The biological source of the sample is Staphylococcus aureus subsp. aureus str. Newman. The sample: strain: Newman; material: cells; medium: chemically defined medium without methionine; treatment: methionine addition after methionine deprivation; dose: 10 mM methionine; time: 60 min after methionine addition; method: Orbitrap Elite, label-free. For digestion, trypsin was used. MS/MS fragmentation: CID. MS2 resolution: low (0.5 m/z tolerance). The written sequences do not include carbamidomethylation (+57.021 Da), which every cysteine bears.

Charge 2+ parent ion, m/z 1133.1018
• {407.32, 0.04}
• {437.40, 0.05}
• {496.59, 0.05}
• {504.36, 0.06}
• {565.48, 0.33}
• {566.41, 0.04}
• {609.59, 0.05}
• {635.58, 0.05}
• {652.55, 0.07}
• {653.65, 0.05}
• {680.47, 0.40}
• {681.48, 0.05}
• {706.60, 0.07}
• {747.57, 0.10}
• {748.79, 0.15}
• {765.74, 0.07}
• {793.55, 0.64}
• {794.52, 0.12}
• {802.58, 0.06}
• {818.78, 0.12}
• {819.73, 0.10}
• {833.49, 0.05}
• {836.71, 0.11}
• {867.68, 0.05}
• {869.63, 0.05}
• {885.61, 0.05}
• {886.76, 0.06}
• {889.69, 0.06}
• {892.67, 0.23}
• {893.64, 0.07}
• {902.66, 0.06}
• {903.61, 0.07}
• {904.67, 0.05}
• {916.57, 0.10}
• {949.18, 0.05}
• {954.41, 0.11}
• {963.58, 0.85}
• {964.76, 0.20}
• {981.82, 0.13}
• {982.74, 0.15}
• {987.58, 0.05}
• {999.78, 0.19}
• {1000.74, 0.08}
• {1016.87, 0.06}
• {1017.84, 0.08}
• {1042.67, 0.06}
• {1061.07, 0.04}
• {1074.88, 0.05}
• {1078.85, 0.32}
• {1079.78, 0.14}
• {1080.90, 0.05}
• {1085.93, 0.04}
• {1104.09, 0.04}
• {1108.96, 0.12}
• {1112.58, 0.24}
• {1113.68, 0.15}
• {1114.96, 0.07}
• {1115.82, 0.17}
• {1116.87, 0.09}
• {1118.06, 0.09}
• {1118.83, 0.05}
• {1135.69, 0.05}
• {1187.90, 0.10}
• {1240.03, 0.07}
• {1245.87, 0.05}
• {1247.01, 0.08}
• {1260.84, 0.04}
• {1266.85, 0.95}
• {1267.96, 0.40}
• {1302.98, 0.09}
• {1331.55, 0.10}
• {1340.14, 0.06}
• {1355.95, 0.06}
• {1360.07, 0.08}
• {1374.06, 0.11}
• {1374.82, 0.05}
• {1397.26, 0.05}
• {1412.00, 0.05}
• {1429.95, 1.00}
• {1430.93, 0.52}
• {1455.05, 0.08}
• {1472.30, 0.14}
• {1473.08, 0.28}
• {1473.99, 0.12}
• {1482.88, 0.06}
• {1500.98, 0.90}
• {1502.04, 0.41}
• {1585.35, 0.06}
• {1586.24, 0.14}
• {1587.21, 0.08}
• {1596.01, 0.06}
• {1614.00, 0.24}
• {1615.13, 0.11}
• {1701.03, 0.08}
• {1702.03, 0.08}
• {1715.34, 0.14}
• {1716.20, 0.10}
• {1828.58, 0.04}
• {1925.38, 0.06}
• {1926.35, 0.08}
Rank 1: LLNPLTLAYMGDAVLDQYVR
Est. probability: 99%
Other contenders: -
PTMs: none | Elemental formula: C103H165N25O30S | Calculated mass: 2264.1875 Da | Explained intensity: 74% | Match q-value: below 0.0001 | Protein match: Mini-ribonuclease 3 (mrnC, A0A0H3KEL2) | Residues: 11-30 | Protein's organism: Staphylococcus aureus | Observed mass: 2264.189 Da | Order not fixed by the main ion series: L1-T6, Y18-R20
Ions assigned: y3 = 437.40, y4 = 565.48, y4 M+1 = 566.41, b6-NH3 = 635.58, b6 = 652.55, y5 = 680.47, y5 M+1 = 681.48, b7-H2O = 747.57, b7-NH3 = 748.79, b7 = 765.74, y6 = 793.55, y6 M+1 = 794.52, b8-H2O = 818.78, b8 = 836.71, y7 = 892.67, y7 M+1 = 893.64, y17-H2O++ = 954.41, y8 = 963.58, y8 M+1 = 964.76, b9-H2O = 981.82, b9-NH3 = 982.74, b9 = 999.78, b9 M+1 = 1000.74, y9 = 1078.85, y9 M+1 = 1079.78, y10 = 1135.69, b11 = 1187.90, y11 = 1266.85, y11 M+1 = 1267.96, b12 = 1302.98, b13-H2O = 1355.95, b13 = 1374.06, y12-H2O = 1412.00, y12 = 1429.95, y12 M+1 = 1430.93, b14-H2O = 1455.05, b14 = 1473.08, b14 M+1 = 1473.99, y13-H2O = 1482.88, y13 = 1500.98, y13 M+1 = 1502.04, b15 = 1586.24, b15 M+1 = 1587.21, y14-H2O = 1596.01, y14 = 1614.00, y14 M+1 = 1615.13, b16 = 1701.03, b16 M+1 = 1702.03